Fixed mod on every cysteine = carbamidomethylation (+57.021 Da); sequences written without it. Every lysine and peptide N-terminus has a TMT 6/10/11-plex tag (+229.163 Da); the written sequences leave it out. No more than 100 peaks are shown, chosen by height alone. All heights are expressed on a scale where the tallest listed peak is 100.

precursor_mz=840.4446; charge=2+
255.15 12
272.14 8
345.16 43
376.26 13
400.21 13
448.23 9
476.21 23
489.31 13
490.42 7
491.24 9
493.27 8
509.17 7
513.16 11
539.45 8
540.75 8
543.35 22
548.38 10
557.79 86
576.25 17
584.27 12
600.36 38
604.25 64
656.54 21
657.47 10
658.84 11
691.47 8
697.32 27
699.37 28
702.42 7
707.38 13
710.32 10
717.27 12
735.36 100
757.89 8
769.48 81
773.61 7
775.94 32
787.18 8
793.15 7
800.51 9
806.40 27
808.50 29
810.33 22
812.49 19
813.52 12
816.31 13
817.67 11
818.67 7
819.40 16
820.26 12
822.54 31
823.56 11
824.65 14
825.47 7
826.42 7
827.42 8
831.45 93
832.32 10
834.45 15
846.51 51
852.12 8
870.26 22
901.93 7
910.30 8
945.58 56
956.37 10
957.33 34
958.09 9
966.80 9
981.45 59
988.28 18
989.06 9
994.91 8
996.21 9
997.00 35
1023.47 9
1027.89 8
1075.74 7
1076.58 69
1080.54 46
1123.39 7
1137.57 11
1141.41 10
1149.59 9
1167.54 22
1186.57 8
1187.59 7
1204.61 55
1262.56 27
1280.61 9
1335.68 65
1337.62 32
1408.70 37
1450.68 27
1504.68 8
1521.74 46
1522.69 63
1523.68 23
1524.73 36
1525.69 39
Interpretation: DMQMVFVSLGAPR
Confidence: 0.99
Next best: none
Formula: C71[13C]4H123N18[15N]O20S2
Theoretical neutral mass: 1678.8738 Da
Mass error: +0.5 ppm
Share of listed intensity explained: 48%
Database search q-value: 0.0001
Organism: Homo sapiens
Precursor neutral mass: 1678.875 Da
Order taken from the database: P12-R13
Fragment ions:
| m/z | ion |
|---|---|
| 255.15 | y2-NH3 |
| 272.14 | y2 |
| 345.16 | b1 |
| 400.21 | y4 |
| 448.23 | a2 |
| 476.21 | b2 |
| 513.16 | y5 |
| 576.25 | a3 |
| 600.36 | y6 |
| 604.25 | b3 |
| 699.37 | y7 |
| 707.38 | a4 |
| 717.27 | b4-H2O |
| 735.36 | b4 |
| 806.40 | a5 |
| 816.31 | b5-H2O |
| 831.45 | precursor-H2O++ |
| 834.45 | b5 |
| 846.51 | y8 |
| 945.58 | y9 |
| 981.45 | b6 |
| 1076.58 | y10 |
| 1080.54 | b7 |
| 1149.59 | b8-H2O |
| 1167.54 | b8 |
| 1204.61 | y11 |
| 1262.56 | b9-H2O |
| 1280.61 | b9 |
| 1335.68 | y12 |
| 1337.62 | b10 |
| 1408.70 | b11 |

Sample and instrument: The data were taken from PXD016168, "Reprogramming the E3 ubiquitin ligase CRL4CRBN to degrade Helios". Species sampled: Homo sapiens. The sample: run type: fraction series; strain: Jurkat; material: cells; health: T-cell acute lymphoblastic leukemia cell line; time: 4 hours; tmt channels: vehicle (DMSO) x3, ALV1 1 µM, ALV2 1 µM; fraction: 3. The digesting enzyme was trypsin. The instrument was Orbitrap Fusion Lumos, and the fragmentation method was CID. Expect fragment mass errors of up to 0.5 m/z.